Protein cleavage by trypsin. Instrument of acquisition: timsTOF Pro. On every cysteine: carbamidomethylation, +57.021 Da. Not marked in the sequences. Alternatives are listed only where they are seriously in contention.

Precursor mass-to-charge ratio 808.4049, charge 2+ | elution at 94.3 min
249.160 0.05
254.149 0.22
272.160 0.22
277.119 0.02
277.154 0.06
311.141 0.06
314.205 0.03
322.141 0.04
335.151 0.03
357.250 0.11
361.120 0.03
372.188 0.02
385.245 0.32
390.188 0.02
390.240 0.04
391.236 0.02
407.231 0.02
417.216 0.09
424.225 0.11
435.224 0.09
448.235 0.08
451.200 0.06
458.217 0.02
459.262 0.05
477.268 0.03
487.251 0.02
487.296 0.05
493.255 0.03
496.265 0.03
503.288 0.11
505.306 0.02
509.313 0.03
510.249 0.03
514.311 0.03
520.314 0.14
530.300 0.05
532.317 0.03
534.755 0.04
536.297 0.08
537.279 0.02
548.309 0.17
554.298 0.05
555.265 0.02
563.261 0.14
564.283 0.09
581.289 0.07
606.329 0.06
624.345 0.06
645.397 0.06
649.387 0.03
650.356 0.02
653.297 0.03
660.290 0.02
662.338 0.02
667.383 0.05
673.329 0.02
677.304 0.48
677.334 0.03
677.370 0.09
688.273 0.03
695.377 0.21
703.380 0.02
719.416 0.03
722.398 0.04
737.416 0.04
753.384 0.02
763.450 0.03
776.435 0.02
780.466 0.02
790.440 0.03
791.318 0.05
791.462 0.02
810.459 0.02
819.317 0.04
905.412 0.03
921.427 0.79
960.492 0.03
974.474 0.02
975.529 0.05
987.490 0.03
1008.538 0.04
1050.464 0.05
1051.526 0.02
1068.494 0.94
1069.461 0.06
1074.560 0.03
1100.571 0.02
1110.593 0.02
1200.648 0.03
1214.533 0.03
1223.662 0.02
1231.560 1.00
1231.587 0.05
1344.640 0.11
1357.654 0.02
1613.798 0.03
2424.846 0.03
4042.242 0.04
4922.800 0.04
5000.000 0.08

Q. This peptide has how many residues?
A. A total of 13 residues.

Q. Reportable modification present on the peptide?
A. No, none to report.

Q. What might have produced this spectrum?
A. {"ASLIYFIMNDLCR": 0.99}

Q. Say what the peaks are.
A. 249.160 is int IY-28, 254.149 is b3-18, 272.160 is b3, 277.154 is int IY, 311.141 is int YF, 314.205 is int SLI, 335.151 is y2, 357.250 is a4, 361.120 is int MND, 385.245 is b4, 390.240 is int LIY, 424.225 is int IYF, 448.235 is y3, 477.268 is int SLIY, 520.314 is a5, 530.300 is b5-18, 534.755 is y8^2+, 548.309 is b5, 555.265 is int YFIM, 563.261 is y4, 667.383 is a6, 677.304 is y5, 677.370 is b6-18, 695.377 is b6, 790.440 is b7-18, 791.318 is y6-17, 921.427 is y7, 1068.494 is y8, 1214.533 is y9-17, 1231.560 is y9, 1344.640 is y10

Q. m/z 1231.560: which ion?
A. The peak at m/z 1231.560 belongs to y9, i.e. the last 9 residues (YFIMNDLCR), charge 1+.

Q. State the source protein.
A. Dynein beta chain, ciliary (EDS130_LOCUS5098, A0A813T3S5, Adineta ricciae), residues 3751 to 3763 (other genes whose proteins hold it: 8).